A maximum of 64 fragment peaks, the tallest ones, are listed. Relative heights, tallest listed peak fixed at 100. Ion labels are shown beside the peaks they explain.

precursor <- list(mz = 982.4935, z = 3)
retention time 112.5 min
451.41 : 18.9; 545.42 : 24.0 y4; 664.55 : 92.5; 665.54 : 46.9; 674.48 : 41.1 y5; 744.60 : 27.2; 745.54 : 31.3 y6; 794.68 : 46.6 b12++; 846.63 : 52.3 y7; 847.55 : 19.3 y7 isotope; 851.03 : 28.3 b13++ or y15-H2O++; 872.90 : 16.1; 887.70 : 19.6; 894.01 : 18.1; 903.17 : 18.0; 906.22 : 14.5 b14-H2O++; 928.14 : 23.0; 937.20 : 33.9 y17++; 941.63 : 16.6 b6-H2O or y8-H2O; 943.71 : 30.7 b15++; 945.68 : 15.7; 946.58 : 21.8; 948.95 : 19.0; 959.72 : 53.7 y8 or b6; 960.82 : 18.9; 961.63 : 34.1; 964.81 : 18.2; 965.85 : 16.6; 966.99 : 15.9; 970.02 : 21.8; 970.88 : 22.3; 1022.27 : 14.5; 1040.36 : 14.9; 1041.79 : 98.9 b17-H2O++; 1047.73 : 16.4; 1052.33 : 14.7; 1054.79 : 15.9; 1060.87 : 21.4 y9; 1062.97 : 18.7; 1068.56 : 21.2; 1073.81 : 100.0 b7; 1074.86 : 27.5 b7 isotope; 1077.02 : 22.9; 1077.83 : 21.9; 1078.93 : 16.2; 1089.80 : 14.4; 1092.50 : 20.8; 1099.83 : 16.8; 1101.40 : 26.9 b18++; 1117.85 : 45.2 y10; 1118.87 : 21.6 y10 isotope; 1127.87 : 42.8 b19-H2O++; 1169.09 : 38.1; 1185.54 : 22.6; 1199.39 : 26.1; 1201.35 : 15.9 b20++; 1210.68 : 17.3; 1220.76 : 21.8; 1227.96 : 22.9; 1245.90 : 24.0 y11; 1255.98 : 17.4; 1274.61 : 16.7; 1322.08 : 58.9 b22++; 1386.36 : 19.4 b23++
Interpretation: [TMTpro]-SAYSVFNPGC[Carbamidomethyl]EAIQGTLTAEQLER [highly likely, 90%]
Intensity explained: 50%
Bond coverage: 11 of 23
Protein's organism: Homo sapiens
Measured neutral mass: 2944.459 Da

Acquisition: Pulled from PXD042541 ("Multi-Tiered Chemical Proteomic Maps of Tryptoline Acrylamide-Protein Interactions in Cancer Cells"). Sample organism: Homo sapiens. Experimental condition: strain: Ramos; material: cells. Peptides were produced with trypsin as the protease. Which fragmentation method? CID. Fragments were measured at unit resolution, so match them within 0.5 m/z.